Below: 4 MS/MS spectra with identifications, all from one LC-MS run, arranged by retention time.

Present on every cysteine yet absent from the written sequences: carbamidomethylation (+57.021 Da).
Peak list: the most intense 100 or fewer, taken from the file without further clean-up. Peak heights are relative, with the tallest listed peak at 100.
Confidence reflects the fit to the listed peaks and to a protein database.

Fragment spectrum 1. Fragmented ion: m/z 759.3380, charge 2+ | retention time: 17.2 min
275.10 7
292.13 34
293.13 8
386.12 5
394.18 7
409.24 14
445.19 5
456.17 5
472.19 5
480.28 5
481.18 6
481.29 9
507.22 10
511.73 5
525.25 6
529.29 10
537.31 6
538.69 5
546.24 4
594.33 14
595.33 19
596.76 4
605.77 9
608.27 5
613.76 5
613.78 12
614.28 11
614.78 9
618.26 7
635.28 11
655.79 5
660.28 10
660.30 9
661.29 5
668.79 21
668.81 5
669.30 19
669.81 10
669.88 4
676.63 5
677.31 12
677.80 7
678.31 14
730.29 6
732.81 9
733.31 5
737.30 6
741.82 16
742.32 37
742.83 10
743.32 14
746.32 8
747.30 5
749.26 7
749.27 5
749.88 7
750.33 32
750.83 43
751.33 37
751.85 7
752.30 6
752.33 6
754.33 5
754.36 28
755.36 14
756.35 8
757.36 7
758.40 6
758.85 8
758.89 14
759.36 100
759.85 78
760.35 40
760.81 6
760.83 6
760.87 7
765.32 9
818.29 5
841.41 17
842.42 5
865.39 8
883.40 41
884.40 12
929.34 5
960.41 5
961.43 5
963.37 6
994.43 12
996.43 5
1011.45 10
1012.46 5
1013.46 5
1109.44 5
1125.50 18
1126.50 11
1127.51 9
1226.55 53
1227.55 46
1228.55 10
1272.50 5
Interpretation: YQTNQECGGAYVK (high, 99%)
Modified residues: only the fixed ones | Error: -0.1 ppm | Intensity explained: 46% | Backbone bonds with an ion: 10 of 12
Matched peaks: 275.10 -> b2-17, 292.13 -> b2, 293.13 -> b2 isotope, 409.24 -> y3, 480.28 -> y4, 507.22 -> b4, 537.31 -> y5, 594.33 -> y6, 613.78 -> y11^2+, 614.28 -> y11^2+ isotope, 614.78 -> y11^2+ 2nd isotope, 618.26 -> b5-17, 635.28 -> b5, 668.79 -> y12-18^2+, 746.32 -> b6-18, 747.30 -> b6-17, 750.33 -> prec-18^2+, 750.83 -> prec-17^2+, 751.33 -> prec-17^2+ isotope, 754.36 -> y7, 755.36 -> y7 isotope, 865.39 -> y8-18, 883.40 -> y8, 884.40 -> y8 isotope, 963.37 -> b8-18, 994.43 -> y9-17, 1011.45 -> y9, 1012.46 -> y9 isotope, 1013.46 -> y9 2nd isotope, 1109.44 -> b10, 1125.50 -> y10, 1126.50 -> y10 isotope, 1127.51 -> y10 2nd isotope, 1226.55 -> y11, 1227.55 -> y11 isotope, 1228.55 -> y11 2nd isotope, 1272.50 -> b11

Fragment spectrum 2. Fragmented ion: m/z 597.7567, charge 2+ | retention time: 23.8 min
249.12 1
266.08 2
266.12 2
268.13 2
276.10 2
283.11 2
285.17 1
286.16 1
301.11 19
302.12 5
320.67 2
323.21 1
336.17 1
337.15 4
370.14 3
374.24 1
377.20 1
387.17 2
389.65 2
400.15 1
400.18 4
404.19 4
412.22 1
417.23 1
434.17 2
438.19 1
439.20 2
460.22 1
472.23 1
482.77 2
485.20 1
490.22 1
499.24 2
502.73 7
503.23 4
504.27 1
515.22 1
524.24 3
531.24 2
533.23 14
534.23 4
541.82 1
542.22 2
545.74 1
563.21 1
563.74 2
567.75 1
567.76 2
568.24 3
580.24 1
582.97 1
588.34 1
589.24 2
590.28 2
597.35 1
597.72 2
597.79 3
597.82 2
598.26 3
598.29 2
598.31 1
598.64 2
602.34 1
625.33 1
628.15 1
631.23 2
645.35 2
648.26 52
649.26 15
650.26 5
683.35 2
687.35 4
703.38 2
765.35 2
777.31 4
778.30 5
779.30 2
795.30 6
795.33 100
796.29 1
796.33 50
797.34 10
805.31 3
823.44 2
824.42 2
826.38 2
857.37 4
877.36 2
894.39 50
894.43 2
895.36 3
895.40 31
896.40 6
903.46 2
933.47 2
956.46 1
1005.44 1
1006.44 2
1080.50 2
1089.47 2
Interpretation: DGQVFDENDR (high, 99%)
Modified residues: none | Error: +3.3 ppm | Intensity explained: 75% | Backbone bonds with an ion: 5 of 9
Matched peaks: 283.11 -> b3-18, 301.11 -> b3, 302.12 -> b3 isotope, 389.65 -> y6-17^2+, 400.18 -> b4, 404.19 -> y3, 502.73 -> y8-18^2+, 503.23 -> y8-18^2+ isotope, 515.22 -> y4-18, 533.23 -> y4, 534.23 -> y4 isotope, 589.24 -> prec-17^2+, 631.23 -> y5-17, 648.26 -> y5, 649.26 -> y5 isotope, 650.26 -> y5 2nd isotope, 777.31 -> y6-18, 778.30 -> y6-17, 779.30 -> y6-17 isotope, 795.33 -> y6, 796.33 -> y6 isotope, 797.34 -> y6 2nd isotope, 877.36 -> y7-17, 894.39 -> y7, 895.40 -> y7 isotope, 896.40 -> y7 2nd isotope, 1005.44 -> y8-17

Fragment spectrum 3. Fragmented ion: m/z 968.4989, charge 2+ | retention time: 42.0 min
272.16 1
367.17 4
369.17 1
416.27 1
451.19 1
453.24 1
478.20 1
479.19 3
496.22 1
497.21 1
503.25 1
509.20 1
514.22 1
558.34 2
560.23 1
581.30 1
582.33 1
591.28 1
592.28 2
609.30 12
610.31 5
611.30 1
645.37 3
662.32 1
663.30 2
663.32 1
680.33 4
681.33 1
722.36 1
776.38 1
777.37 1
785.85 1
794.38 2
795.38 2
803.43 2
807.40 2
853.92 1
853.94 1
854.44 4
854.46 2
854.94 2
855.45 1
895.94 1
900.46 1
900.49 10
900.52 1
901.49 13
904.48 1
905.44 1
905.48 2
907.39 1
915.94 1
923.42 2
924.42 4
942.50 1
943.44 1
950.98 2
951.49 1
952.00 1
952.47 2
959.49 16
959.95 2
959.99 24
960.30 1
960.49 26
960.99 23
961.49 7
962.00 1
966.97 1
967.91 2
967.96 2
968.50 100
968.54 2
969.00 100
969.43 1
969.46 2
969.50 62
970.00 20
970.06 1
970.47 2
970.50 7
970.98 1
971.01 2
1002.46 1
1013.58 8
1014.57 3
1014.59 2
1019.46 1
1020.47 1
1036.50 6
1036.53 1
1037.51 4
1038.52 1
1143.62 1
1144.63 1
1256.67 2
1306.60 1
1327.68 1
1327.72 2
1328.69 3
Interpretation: QTHEIANELPSASAAGALR (high, 99%)
Modified residues: none | Error: +1.2 ppm | Intensity explained: 82% | Backbone bonds with an ion: 13 of 18
Matched peaks: 367.17 -> b3, 416.27 -> y4, 478.20 -> b4-18, 479.19 -> b4-17, 496.22 -> b4, 558.34 -> y6, 581.30 -> a5, 591.28 -> b5-18, 592.28 -> b5-17, 609.30 -> b5, 610.31 -> b5 isotope, 611.30 -> b5 2nd isotope, 645.37 -> y7, 662.32 -> b6-18, 663.30 -> b6-17, 680.33 -> b6, 681.33 -> b6 isotope, 776.38 -> b7-18, 777.37 -> b7-17, 794.38 -> b7, 795.38 -> b7 isotope, 803.43 -> y9, 853.94 -> y17^2+, 895.94 -> y18-17^2+, 900.49 -> y10, 904.48 -> y18^2+, 923.42 -> b8, 959.49 -> prec-18^2+, 959.99 -> prec-17^2+, 960.49 -> prec-17^2+ isotope, 960.99 -> prec-17^2+ 2nd isotope, 961.49 -> prec-17^2+ 3rd isotope, 968.50 -> prec^2+, 969.00 -> prec^2+ isotope, 969.50 -> prec^2+ 2nd isotope, 970.00 -> prec^2+ 3rd isotope, 1013.58 -> y11, 1019.46 -> b9-17, 1020.47 -> b9-17 isotope, 1036.50 -> b9, 1037.51 -> b9 isotope, 1038.52 -> b9 2nd isotope, 1256.67 -> y13, 1327.68 -> y14

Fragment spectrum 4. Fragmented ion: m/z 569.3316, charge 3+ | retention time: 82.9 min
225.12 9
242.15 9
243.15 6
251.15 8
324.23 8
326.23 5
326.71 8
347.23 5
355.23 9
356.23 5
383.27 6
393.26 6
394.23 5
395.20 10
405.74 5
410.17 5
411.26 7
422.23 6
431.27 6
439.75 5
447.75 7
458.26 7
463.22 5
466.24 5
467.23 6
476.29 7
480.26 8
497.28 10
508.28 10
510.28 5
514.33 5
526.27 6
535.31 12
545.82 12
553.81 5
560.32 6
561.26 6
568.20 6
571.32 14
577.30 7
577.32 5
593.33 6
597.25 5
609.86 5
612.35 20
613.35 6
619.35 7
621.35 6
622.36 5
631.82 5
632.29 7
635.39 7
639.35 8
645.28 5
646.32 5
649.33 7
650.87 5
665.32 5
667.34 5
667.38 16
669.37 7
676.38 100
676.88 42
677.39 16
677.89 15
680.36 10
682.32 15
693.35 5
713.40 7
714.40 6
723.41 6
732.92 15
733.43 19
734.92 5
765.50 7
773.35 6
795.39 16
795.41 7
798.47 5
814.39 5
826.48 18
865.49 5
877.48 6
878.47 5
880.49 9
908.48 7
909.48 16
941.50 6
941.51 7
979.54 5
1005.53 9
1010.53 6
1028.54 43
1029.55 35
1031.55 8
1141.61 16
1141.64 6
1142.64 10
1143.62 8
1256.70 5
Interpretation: IQIPLLSDLTHQISK (high, 99%)
Modified residues: none | Error: -2.6 ppm | Intensity explained: 50% | Backbone bonds with an ion: 9 of 14
Matched peaks: 225.12 -> b2-17, 242.15 -> b2, 324.23 -> internal IPL, 347.23 -> y3, 355.23 -> b3, 411.26 -> internal PLLS, 458.26 -> y4-17, 466.24 -> internal HQIS, 467.23 -> internal DLTH, 480.26 -> internal LTHQ, 571.32 -> y10^2+, 612.35 -> y5, 613.35 -> y5 isotope, 619.35 -> y11-17^2+, 667.38 -> y12-18^2+, 676.38 -> y12^2+, 676.88 -> y12^2+ isotope, 677.39 -> y12^2+ 2nd isotope, 677.89 -> y12^2+ 3rd isotope, 713.40 -> y6, 714.40 -> y6 isotope, 732.92 -> y13^2+, 733.43 -> y13^2+ isotope, 826.48 -> y7, 941.51 -> y8, 1010.53 -> y9-18, 1028.54 -> y9, 1029.55 -> y9 isotope, 1141.61 -> y10

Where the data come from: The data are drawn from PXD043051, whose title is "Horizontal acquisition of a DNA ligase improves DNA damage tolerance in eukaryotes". The sample material stems from Adineta vaga. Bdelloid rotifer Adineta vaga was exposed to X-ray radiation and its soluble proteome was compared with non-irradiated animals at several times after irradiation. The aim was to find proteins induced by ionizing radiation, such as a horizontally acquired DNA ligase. The sample: material: whole animal soluble protein extract. Proteins were proteolysed with trypsin. The experiment used timsTOF Pro as its mass spectrometer.